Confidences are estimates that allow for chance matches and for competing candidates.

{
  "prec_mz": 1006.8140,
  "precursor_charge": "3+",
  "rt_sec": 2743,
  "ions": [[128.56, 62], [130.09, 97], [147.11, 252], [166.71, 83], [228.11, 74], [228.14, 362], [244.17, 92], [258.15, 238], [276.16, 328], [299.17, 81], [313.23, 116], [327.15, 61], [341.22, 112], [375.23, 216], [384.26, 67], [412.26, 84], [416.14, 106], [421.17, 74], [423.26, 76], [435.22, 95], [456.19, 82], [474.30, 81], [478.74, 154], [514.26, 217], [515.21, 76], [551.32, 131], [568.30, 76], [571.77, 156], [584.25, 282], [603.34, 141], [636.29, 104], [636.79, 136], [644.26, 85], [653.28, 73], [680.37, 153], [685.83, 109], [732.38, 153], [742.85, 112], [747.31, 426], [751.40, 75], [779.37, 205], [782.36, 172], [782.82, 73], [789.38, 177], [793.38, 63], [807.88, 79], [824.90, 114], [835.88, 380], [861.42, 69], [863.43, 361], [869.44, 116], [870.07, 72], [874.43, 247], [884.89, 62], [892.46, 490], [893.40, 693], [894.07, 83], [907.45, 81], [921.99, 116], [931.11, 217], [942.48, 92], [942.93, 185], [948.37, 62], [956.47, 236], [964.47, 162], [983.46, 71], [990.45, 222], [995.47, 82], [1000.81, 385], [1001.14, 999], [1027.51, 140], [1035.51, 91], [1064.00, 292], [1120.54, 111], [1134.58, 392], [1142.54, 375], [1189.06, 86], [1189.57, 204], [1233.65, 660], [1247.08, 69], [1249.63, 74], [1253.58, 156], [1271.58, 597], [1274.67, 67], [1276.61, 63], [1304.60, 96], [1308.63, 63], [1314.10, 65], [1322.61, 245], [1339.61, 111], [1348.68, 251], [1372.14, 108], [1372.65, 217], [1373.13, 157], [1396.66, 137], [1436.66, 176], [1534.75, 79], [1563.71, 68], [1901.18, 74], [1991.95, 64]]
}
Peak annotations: 130.09 = y1-NH3; 147.11 = y1; 228.14 = b3; 258.15 = y2-H2O; 276.16 = y2; 313.23 = a4; 341.22 = b4; 375.23 = y3; 384.26 = a5; 412.26 = b5; 416.14 = N(deam)GEN internal; 435.22 = y7^2+; 474.30 = y4; 478.74 = y8^2+; 514.26 = y9^2+; 571.77 = y10^2+; 603.34 = y5; 636.29 = y11^2+; 636.79 = y11^2+ iso1; 685.83 = y12^2+; 732.38 = y6; 742.85 = y13^2+; 779.37 = b8; 824.90 = b16^2+; 835.88 = y15^2+; 869.44 = y7; 874.43 = b17^2+; 884.89 = y16-NH3^2+; 892.46 = b9; 893.40 = y16^2+; 931.11 = y25^3+; 942.93 = y17^2+; 956.47 = y8; 1000.81 = precursor-H2O^3+; 1001.14 = precursor-NH3^3+; 1027.51 = y9; 1064.00 = y19^2+; 1120.54 = y20^2+; 1134.58 = b11; 1142.54 = y10; 1189.06 = y21^2+; 1189.57 = y21^2+ iso1; 1233.65 = b12; 1253.58 = y11-H2O; 1271.58 = y11; 1314.10 = b25-NH3^2+; 1322.61 = b25^2+; 1339.61 = y24^2+; 1348.68 = b13; 1372.14 = b26^2+; 1436.66 = b27^2+; 1534.75 = b15; 1991.95 = b19
Possible sequences: {"AGVLADDHLIEVN(deam)GENVEDASHEEVVEK": "99%"}
Modified residues: deamidation on N13; Formula: C127H200N34O51; Monoisotopic mass: 3017.4102 Da; Precursor error: +3.3 ppm; Bonds covered: 22 of 27; Neutral mass: 3017.420 Da; Order not shown by the fragments: A1-V3, I10-E11, G14-E15

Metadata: Organism of origin: Homo sapiens. Experimental condition: clinical group: histologically normal; time: adult; material: liver; extract: basic reversed-phase peptide fractionation; method: basic reversed-phase fractionation, LTQ Orbitrap Velos; fraction: 05. Peptides were produced with trypsin as the protease. Precursors were fragmented using HCD.